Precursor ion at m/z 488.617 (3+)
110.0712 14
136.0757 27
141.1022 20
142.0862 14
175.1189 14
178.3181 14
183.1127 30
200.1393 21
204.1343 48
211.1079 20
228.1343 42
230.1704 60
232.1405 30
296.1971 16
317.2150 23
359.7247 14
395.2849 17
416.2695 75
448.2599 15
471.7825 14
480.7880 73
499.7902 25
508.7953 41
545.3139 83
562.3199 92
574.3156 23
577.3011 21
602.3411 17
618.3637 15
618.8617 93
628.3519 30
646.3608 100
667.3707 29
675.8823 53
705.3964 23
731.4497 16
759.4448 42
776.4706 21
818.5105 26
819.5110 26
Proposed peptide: LNLYELK[TMT6plex]EGR
Confidence: high, 99%
Close rivals: n/a
PTMs: a TMT 6/10/11-plex tag on K7 | Formula: C63[13C]4H111N16[15N]O19 | Matched intensity: 48% | Bond coverage: 8 of 9 | Protein: Proteasome subunit beta type-3 (PSMB3, P49720) | Location: 71-80 | Protein's organism: Homo sapiens | Precursor neutral mass: 1462.829 Da | Residues whose order the peaks leave open: K7-E8
Ion assignments:
  136.0757 immonium Y
  175.1189 y1
  200.1393 a2
  211.1079 b2-NH3
  228.1343 b2
  230.1704 intact tag
  232.1405 y2
  359.7247 y4^2
  416.2695 y5^2
  471.7825 y6-H2O^2
  480.7880 y6^2
  562.3199 y7^2
  618.8617 y8^2
  667.3707 y9-NH3^2
  675.8823 y9^2

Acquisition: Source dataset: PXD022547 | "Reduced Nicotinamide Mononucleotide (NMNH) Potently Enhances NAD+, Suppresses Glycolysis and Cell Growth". Taxonomy: Homo sapiens. Recorded for this sample: material: cultured cells. Digestion was done with trypsin. Spectra were recorded on Orbitrap Fusion Lumos using HCD fragmentation.